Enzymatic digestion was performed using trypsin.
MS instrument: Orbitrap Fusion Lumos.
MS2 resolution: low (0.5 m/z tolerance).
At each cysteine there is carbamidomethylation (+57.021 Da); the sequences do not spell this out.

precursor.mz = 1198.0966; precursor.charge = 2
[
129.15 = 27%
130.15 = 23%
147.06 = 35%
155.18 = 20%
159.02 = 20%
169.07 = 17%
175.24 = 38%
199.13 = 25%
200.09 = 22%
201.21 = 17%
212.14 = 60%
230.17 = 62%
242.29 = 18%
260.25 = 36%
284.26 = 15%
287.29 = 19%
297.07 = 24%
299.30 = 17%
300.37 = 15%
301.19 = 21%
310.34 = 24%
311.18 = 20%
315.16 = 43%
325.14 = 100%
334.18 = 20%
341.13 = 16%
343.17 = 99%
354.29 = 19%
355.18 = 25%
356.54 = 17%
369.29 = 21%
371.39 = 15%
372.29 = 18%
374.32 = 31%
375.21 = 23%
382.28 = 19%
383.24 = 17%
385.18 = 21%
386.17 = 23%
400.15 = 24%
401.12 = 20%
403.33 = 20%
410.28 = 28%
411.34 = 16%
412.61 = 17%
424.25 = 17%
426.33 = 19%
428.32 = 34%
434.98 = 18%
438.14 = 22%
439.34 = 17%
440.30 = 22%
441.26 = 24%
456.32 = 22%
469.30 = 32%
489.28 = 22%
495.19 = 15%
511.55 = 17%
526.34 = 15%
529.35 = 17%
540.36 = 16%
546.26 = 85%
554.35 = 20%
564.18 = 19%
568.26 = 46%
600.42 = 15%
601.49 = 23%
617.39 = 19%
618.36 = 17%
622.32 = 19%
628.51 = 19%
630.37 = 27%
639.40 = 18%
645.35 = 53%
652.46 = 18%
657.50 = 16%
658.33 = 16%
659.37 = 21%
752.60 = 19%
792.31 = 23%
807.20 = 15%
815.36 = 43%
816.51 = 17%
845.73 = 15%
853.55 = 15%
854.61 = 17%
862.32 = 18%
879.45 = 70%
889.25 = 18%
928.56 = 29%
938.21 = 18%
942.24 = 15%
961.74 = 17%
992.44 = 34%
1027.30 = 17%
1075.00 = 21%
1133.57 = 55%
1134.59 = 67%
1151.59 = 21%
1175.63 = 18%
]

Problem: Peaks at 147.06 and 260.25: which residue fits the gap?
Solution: gap=113.19; residue=leucine or isoleucine (L/I); residue mass=113.08

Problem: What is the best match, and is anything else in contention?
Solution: GATLIGSGIETM(+15.99)QQISM(+15.99)VGNDLK
Estimated confidence: 99%

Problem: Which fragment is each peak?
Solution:
129.15,b2
147.06,y1
212.14,b3-18
230.17,b3
260.25,y2
315.16,a4
325.14,b4-18
343.17,b4
428.32,a5
438.14,b5-18
456.32,b5
489.28,y4
495.19,b6-18
546.26,y5
600.42,b7
639.40,b8-18
645.35,y6
657.50,b8
792.31,y7
879.45,y8
992.44,y9

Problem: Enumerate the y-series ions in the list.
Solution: y1, y2, y4, y5, y6, y7, y8 and y9.

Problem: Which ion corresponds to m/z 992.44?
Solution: m/z 992.44 is identified as y9, representing the last 9 residues (ISMVGNDLK), charge 1+.

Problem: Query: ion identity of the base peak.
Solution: Ion: b4-18. m/z: 325.14. Corresponds to the first 4 residues (GATL), charge 1+ after loss of water.

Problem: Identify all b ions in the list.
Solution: b2, b3, b4, b5, b7 and b8.